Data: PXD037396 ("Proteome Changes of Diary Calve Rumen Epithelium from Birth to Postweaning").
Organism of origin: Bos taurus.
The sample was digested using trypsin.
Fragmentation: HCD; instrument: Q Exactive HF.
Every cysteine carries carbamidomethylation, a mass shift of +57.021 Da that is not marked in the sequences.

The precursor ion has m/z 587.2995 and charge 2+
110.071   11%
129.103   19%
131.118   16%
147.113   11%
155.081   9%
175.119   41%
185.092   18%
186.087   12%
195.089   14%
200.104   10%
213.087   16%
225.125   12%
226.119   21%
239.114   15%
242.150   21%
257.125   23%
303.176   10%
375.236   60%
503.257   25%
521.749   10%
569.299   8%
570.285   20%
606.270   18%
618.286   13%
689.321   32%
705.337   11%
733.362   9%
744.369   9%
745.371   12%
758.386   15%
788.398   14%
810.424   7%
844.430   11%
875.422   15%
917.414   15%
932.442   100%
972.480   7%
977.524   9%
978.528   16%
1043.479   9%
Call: LQGSVADAEQR, confident
Mods: none
Error: +5.0 ppm
Bonds covered: 8 of 10
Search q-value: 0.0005
Source protein: KRT4 protein (KRT4, A4IFP2)
Residues: 389-399
Organism: Bos taurus
Termini: one end was not made by the enzyme
Labelled peaks:
y1+ 175.119
QG internal 186.087
b2-NH3+ 225.125
b2+ 242.150
y2+ 303.176
y4+ 503.257
y10-H2O++ 521.749
y5+ 618.286
y6+ 689.321
y7+ 788.398
y8+ 875.422
y9+ 932.442
y10-NH3+ 1043.479